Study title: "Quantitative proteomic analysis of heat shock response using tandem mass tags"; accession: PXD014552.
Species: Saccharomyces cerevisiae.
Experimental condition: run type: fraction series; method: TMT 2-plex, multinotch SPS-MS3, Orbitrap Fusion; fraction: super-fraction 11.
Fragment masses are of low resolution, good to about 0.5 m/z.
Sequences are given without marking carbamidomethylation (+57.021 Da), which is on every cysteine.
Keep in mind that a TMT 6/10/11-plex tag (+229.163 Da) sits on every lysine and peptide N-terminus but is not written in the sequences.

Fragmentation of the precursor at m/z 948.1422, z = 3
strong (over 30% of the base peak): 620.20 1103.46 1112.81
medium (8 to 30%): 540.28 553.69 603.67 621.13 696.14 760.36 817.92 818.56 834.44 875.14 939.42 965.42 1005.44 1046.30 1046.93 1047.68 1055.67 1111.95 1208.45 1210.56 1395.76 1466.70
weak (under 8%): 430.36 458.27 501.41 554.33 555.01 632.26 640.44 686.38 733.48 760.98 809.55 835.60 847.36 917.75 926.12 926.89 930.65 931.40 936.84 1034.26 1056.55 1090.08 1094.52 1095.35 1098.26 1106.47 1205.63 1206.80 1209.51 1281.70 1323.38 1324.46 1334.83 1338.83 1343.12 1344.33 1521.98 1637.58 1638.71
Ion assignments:
  620.20 y5
  733.48 y6
  834.44 y7
  965.42 y8
  1094.52 y9
  1208.45 y10
  1323.38 y11
  1637.58 y14
  1106.47 b5
  553.69 b5++
  1205.63 b6
  603.67 b6++
  696.14 b8++
  760.36 b9++
  817.92 b10++
  875.14 b11++
  939.42 b12++
  1005.44 b13++
  1055.67 b14++
  1111.95 b15++
  1334.83 b19++
  1046.93 b14-NH3++ or b14-H2O++
  1103.46 b15-H2O++ or b15-NH3++
  621.13 y5 13C
  835.60 y7 13C
  1095.35 y9 13C
  1206.80 b6 13C
  1209.51 y10 13C
Assignment: EKNLYVGQEDNEMTIPTCSR 99%
Calculated mass: 2841.4043 Da | Explained intensity: 64% | Bonds covered: 11 of 19 | Protein: Valine--tRNA ligase, mitochondrial (VAS1, P07806)